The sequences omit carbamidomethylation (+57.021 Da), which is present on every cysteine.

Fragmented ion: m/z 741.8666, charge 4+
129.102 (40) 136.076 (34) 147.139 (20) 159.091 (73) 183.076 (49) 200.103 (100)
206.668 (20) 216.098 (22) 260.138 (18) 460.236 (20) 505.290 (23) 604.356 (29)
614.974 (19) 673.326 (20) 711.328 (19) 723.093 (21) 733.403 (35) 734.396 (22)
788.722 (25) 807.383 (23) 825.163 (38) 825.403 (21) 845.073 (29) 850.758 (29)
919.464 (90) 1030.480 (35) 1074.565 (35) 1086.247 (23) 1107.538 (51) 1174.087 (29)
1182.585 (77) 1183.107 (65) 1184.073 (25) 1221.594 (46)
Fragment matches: y4 505.290, y5 604.356, y6 733.403, y8 919.464, y8++ 460.236, y10 1107.538, y11 1221.594, y22++ 1182.585, y22+++ 788.722, y23+++ 850.758, b2 200.103, y1-H2O 129.102, y22-NH3++ 1174.087, b2-NH3 183.076, b15-NH3++ 807.383, int NT 216.098, W immonium 159.091
Putative IDs:
#1 AQNTWGCGNSLRTALINSTGEEVAMRK - 0.90
Modified residues: only the fixed ones | Chemical formula: C122H202N40O42S2 | Bond coverage: 9 of 26 | Protein: Prelamin-A/C (LMNA, P02545) | Species: Homo sapiens | Precursor neutral mass: 2963.437 Da

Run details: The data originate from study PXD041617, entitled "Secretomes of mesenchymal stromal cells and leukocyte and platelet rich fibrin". Sample source (organism): Homo sapiens. The study compares the secreted proteome of human bone marrow mesenchymal stromal cells with that of leukocyte- and platelet-rich fibrin, an established growth-factor therapy, in the context of wound healing and regeneration. Conditioned media from three donors per group were analysed by label-free quantitative proteomics, with an additional pooled sample per group. Sample conditions: material: L-PRF conditioned medium; extract: conditioned medium, 3 kDa ultrafiltration. The digest was prepared with trypsin. Setup: LTQ Orbitrap Elite, HCD.